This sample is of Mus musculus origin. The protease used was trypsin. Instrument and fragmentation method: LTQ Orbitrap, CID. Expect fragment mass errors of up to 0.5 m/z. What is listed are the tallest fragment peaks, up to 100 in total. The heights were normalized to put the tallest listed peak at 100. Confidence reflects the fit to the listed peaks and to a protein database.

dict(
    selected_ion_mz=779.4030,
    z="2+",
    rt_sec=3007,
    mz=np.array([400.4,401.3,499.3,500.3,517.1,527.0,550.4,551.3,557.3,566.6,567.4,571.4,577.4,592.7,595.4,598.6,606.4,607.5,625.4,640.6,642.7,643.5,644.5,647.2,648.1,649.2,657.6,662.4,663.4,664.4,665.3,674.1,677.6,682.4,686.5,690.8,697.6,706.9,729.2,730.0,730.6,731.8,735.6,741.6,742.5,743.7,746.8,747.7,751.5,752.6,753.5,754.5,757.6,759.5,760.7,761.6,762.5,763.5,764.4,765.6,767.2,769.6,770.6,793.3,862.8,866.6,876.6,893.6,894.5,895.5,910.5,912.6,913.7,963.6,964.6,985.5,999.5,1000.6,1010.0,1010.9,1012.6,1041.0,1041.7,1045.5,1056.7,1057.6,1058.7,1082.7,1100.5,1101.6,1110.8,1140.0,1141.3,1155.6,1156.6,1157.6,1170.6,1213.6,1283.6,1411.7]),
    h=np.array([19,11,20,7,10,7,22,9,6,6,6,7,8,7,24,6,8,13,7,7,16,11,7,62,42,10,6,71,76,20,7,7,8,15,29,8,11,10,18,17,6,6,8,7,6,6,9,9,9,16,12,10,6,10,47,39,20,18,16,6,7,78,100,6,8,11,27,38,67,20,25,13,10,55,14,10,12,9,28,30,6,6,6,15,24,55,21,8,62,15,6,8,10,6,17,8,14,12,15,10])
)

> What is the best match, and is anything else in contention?
VSSALHSVEMELQK (0.99)

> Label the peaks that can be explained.
mz,ion
770.6,prec-H2O^2+
1100.5,y9
963.6,y8
686.5,y12^2+
876.6,y7
910.5,b9
595.4,b6
1101.6,y9 iso1
682.4,b7
1283.6,b12
1170.6,b11
964.6,y8 iso1
607.5,y10^2+
1213.6,y10
1411.7,b13
577.4,b6-H2O
1082.7,y9-H2O
567.4,a6

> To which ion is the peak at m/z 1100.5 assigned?
Ion: y9. m/z: 1100.5. Corresponds to the last 9 residues (HSVEMELQK), charge 1+.

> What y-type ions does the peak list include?
y7, y8, y9, y10 and y12.

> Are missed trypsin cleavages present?
None were missed.